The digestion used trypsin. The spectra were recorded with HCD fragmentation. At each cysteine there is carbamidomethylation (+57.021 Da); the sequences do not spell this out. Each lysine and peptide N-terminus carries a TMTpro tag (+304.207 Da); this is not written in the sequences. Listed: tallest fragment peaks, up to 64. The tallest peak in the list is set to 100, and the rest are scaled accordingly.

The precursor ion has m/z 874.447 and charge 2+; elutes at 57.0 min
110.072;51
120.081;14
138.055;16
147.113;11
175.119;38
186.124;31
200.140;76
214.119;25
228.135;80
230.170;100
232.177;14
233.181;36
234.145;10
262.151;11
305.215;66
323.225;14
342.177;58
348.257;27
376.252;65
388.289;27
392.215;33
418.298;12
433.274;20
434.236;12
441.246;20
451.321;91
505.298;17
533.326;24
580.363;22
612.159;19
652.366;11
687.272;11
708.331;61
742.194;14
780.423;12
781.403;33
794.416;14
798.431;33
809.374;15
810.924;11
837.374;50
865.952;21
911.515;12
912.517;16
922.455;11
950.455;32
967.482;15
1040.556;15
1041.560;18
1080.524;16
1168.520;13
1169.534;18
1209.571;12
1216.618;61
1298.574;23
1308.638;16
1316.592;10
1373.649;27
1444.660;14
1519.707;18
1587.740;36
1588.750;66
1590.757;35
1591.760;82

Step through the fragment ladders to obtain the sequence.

Precursor (2+) at m/z 874.447: neutral mass 1746.879 Da.

Series: y; read from: C-terminus; start: water plus a proton (19.018):
y1 451.321: +432.303 = K(+304.21)
y2 580.363: +129.042 = E
y(n) 798.431: +218.068 = possibly A + M(+15.99), or M + S
y(n) 911.515: +113.084 = L/I
y(n) 1040.556: +129.041 = E
How far from the last y ion to MH+? 707.33 = a stretch of undetermined residues

The b series is read from the N-terminus and starts from a proton (1.007):
b1 376.252: +375.245 = A with the terminal +304.21
b2 433.274: +57.022 = G
b4 708.331: +275.057 = possibly C(+57.02) + D
b5 837.374: +129.043 = E
b6 950.455: +113.081 = L/I
b(n) 1168.520: +218.065 = possibly A + M(+15.99), or M + S
The last b ion falls 561.36 short of MH+ minus water, which corresponds to possibly E + K(+304.21)

Together the steps give AG(275.057 Da)EL(218.065 Da)EK, with each open stretch written as its mass. Mass does not tell L from I, so L stands for either.

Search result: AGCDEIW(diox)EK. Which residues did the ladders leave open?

275.057: C(cam)D, 275.058 by calculation
218.065: W(diox), 218.069 by calculation
Peptide mass: 1746.874 Da (calculated).

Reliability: very likely, 90%
Fragment assignments: cleaved tag at 305.215 | a1 at 348.257 | b1 at 376.252 | b2 at 433.274 | y1 at 451.321 | y2 at 580.363 | b4 at 708.331 | y3-18 at 780.423 | y3-17 at 781.403 | y3 at 798.431 | a5 at 809.374 | b5 at 837.374 | y4 at 911.515 | b6 at 950.455 | y5 at 1040.556 | y5 isotope at 1041.560 | b7 at 1168.520 | b7 isotope at 1169.534